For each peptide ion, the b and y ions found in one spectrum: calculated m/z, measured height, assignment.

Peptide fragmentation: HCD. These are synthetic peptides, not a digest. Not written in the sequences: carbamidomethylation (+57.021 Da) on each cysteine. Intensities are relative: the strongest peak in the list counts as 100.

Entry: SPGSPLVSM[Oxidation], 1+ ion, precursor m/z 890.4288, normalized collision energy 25
166.053	2	y1
185.092	2	b2
242.114	3	b3
253.085	6	y2
329.146	11	b4
352.154	8	y3
426.198	4	b5
539.282	35	b6
562.291	97	y5
638.351	100	b7
649.323	7	y6
706.344	10	y7
725.383	21	b8
803.397	7	y8

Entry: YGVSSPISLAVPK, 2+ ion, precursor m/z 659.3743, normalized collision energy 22
147.113	2	y1
221.092	32	b2
244.166	64	y2
320.160	38	b3
343.234	10	y3
407.193	15	b4
412.766	6	y8++
414.271	5	y4
456.282	4	y9++
494.225	23	b5
499.798	1	y10++
527.355	3	y5
549.332	12	y11++
577.843	3	y12++
614.387	7	y6
704.361	3	b7
727.471	4	y7
824.524	100	y8
904.477	2	b9
911.556	39	y9
975.515	7	b10
998.588	89	y10
1074.583	24	b11
1097.656	8	y11
1154.678	9	y12

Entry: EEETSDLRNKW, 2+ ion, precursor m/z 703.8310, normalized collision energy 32
205.097	19	y1
259.092	64	b2
333.192	12	y2
358.714	7	y5++
388.135	15	b3
416.227	2	y6++
447.235	7	y3
459.743	8	y7++
489.183	6	b4
510.267	28	y8++
574.788	30	y9++
601.786	17	b10++
603.336	30	y4
639.310	15	y10++
691.242	3	b6
716.420	100	y5
831.447	42	y6
918.479	88	y7
960.427	7	b8
1019.527	84	y8
1074.470	9	b9
1148.569	49	y9
1202.565	13	b10

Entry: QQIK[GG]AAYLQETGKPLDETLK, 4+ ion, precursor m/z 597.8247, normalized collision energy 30
147.113	21	y1
257.124	14	b2
260.197	10	y2
359.703	4	y6++
361.245	7	y3
370.208	8	b3
377.714	4	b6++
408.229	28	y7++
459.246	3	b7++
472.277	8	y8++
490.287	17	y4
491.272	10	y13+++
500.787	5	y9++
515.788	3	b8++
551.311	30	y10++
595.328	17	b15+++
605.314	12	y5
615.832	55	y11++
673.697	12	y17+++
679.862	80	y12++
683.383	4	b5
710.367	9	b18+++
711.391	13	y18+++
718.398	9	y6
736.404	100	y13++
754.421	8	b6
815.451	90	y7
817.935	57	y14++
853.454	30	y15++
888.973	21	y16++
917.484	8	b7
943.546	5	y8
1000.567	12	y9
1101.615	13	y10
1230.658	9	y11

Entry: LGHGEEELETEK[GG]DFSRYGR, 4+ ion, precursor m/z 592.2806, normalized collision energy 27
175.119	1	y1
308.172	5	b3
312.143	1	b6++
376.664	10	b7++
381.528	1	y8+++
393.206	14	y6++
424.542	2	y9+++
433.206	7	b8++
450.720	6	y7++
458.225	16	y10+++
494.236	3	b5
497.727	5	b9++
501.239	3	y11+++
538.934	5	y12+++
571.789	22	y8++
623.278	8	b6
636.310	27	y9++
686.834	100	y10++
732.670	2	y17+++
733.842	3	b12++
751.355	73	y11++
751.677	5	y18+++
752.321	58	b7
785.405	2	y6
791.355	2	b13++
807.897	13	y12++
865.405	18	b8
872.418	2	y13++
994.448	6	b9

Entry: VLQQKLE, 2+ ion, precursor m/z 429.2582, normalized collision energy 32
148.060	49	y1
213.160	63	b2
261.145	19	y2
323.182	6	y5++
341.218	13	b3
379.724	81	y6++
389.239	100	y3
517.298	65	y4
597.372	5	b5
645.357	73	y5
710.456	8	b6
758.441	67	y6

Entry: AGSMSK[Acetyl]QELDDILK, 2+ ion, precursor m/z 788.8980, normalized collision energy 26
129.066	1	b2
147.113	28	y1
216.098	33	b3
260.197	37	y2
347.138	9	b4
373.281	14	y3
434.170	10	b5
488.308	21	y4
572.316	13	y9++
603.335	35	y5
604.276	12	b6
615.832	22	y10++
681.353	27	y11++
716.419	34	y6
724.869	15	y12++
732.334	11	b7
753.379	9	y13++
845.461	60	y7
861.377	9	b8
973.520	84	y8
1089.488	8	b10
1143.626	53	y9
1204.515	12	b11
1230.658	100	y10
1317.599	8	b12
1361.698	7	y11
1430.683	6	b13

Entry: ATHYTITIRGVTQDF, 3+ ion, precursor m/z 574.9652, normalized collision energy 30
166.086	100	y1
173.092	4	b2
281.113	42	y2
310.151	46	b3
394.701	2	b7++
473.214	21	b4
529.293	8	b9++
557.804	15	b10++
574.262	15	b5
575.317	28	y10++
607.338	33	b11++
657.862	29	b12++
687.346	6	b6
721.891	17	b13++
779.405	37	b14++
788.394	4	b7
822.410	2	y7
1036.542	2	y9
1057.579	1	b9
1213.669	2	b11
1250.674	3	y11

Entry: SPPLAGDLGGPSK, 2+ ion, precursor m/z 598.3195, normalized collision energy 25
185.092	42	b2
282.145	8	b3
331.198	1	y3
388.219	2	y4
395.229	10	b4
445.241	3	y5
466.266	14	b5
506.277	55	y11++
554.803	47	y12++
558.325	5	y6
638.314	2	b7
673.352	2	y7
730.373	23	y8
751.398	1	b8
801.410	23	y9
914.494	11	y10
1011.547	100	y11

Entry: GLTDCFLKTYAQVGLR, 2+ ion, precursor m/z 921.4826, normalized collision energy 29
171.113	8	b2
175.119	15	y1
272.160	6	b3
288.203	4	y2
345.224	15	y3
387.187	4	b4
444.293	9	y4
518.301	4	y9++
547.218	5	b5
572.352	10	y5
643.389	17	y6
648.377	5	y11++
694.286	19	b6
728.392	56	y12++
785.906	33	y13++
806.452	38	y7
807.371	12	b7
836.430	36	y14++
892.972	14	y15++
907.500	100	y8
1035.595	89	y9
1148.679	51	y10
1199.577	7	b10
1270.614	5	b11
1295.747	29	y11
1398.672	7	b12
1455.778	10	y12
1554.762	4	b14
1570.805	13	y13

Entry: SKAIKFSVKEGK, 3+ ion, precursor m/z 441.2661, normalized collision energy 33
147.113	47	y1
204.134	42	y2
216.134	45	b2
287.171	26	b3
324.190	5	y6++
333.177	30	y3
338.213	4	b6++
397.724	8	y7++
400.255	18	b4
461.272	53	y4
461.771	66	y8++
518.313	15	y9++
528.350	6	b5
553.832	57	y10++
559.832	4	b10++
560.340	26	y5
617.880	6	y11++
647.372	77	y6
794.441	100	y7
861.519	3	b8
922.536	40	y8

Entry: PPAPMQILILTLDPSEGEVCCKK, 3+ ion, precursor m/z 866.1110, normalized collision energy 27
595.269	5	y4
597.268	100	y10++
654.782	14	y11++
711.324	5	y12++
735.386	9	b7
848.470	27	b8
880.402	14	y7
961.554	36	b9
1074.638	14	b10
1096.476	9	y9
1175.686	5	b11
1193.529	50	y10
1308.556	18	y11
1403.797	27	b13
1421.640	5	y12
1522.688	5	y13

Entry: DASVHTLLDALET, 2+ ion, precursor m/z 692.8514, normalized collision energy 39
120.066	69	y1
187.071	37	b2
249.108	7	y2
274.103	13	b3
476.740	12	b9++
510.231	57	b5
611.278	68	b6
724.362	54	b7
837.446	47	b8
952.473	100	b9
1023.511	71	b10
1136.595	10	b11